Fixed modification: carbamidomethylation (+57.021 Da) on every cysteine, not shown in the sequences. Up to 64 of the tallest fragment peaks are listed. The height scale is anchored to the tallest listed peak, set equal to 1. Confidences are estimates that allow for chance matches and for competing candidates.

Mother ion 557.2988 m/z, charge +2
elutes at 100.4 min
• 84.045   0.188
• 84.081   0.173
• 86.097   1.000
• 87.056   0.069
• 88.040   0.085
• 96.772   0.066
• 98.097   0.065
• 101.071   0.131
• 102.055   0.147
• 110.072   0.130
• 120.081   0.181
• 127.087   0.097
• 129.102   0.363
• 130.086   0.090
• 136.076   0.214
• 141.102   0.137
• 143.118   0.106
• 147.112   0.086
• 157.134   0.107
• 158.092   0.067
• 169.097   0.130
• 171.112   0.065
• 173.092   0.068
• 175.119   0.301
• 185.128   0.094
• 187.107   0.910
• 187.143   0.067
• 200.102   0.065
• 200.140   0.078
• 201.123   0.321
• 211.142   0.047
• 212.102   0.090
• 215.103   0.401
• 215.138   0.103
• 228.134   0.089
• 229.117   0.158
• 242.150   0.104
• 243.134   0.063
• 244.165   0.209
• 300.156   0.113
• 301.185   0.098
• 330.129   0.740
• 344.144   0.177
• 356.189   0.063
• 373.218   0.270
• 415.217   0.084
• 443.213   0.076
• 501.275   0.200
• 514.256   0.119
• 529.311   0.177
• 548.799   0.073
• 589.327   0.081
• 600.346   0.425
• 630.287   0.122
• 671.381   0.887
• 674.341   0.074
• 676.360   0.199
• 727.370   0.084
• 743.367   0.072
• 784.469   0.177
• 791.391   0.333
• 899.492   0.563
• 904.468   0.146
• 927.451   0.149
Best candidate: DVDIAVQPTR
Match confidence: confident, 99%
Formula: C47H80N14O17
Calculated monoisotopic mass: 1112.5826 Da
Explained intensity: 63%
Bond coverage: 7 of 9
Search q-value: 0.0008
Observed mass: 1112.583 Da
Termini: one end was not made by the enzyme
Labelled peaks: y1 = 175.12, y3 = 373.22, y4 = 501.28, y5 = 600.35, y6 = 671.38, y7 = 784.47, y8 = 899.49, b2 = 215.10, b3 = 330.13, b4 = 443.21, b5 = 514.26, y1-17 = 158.09, y3-17 = 356.19, a1 = 88.04, a2 = 187.11, a4 = 415.22, int. AV-28 = 143.12, int. IA-28 = 157.13, int. AV = 171.11, int. IA = 185.13, int. VQ-28 = 200.14, int. DI-28 = 201.12, int. VQ = 228.13, int. DI = 229.12, int. DIA = 300.16, immonium Q-17 = 84.05, immonium L/I = 86.10, immonium Q = 101.07

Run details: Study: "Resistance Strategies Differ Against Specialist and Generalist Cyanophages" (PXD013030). Experimental condition: organism: Synechococcus; treatment: cyanophage infection. The sample was digested using trypsin. Acquisition: HCD on Q Exactive.